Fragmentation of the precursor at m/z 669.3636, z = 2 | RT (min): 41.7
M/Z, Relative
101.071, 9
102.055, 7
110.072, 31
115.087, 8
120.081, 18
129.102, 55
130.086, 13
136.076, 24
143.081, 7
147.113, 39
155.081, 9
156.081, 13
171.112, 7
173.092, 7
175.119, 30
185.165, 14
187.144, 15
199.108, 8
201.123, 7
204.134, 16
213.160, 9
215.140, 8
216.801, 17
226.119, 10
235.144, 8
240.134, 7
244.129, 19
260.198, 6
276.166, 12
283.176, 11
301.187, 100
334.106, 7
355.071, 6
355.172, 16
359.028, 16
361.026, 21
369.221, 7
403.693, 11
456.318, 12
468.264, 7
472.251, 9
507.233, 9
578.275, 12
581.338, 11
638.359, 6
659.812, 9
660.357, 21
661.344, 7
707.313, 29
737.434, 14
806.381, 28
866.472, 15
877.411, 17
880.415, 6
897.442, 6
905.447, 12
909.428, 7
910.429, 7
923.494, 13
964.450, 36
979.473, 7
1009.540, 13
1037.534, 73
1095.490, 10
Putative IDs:
1. (+26.02)-RGDIIGVEGNPGK (confidence 0.60)
2. something else (confidence 0.40)
Measured neutral mass: 1336.713 Da
Labelled peaks:
| m/z | ion |
|---|---|
| 147.113 | y1 |
| 204.134 | y2 |
| 301.187 | y3 |
| 472.251 | y5 |
| 355.172 | b3 |
| 581.338 | b5 |
| 638.359 | b6 |
| 737.434 | b7 |
| 369.221 | b7^2 |
| 866.472 | b8 |
| 923.494 | b9 |
| 1037.534 | b10 |
| 129.102 | y1-18 |
| 130.086 | y1-17 |
| 283.176 | y3-18 |
| 1009.540 | a10 |
| 660.357 | precursor-18^2 |
| 102.055 | imm E |

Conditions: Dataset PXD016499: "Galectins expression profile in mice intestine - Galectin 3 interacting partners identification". In terms of species, the sample is from Mus musculus. Sample details: strain: C57BL/6; material: jejunum enterocytes. Digested with trypsin. Fragmentation mode: HCD.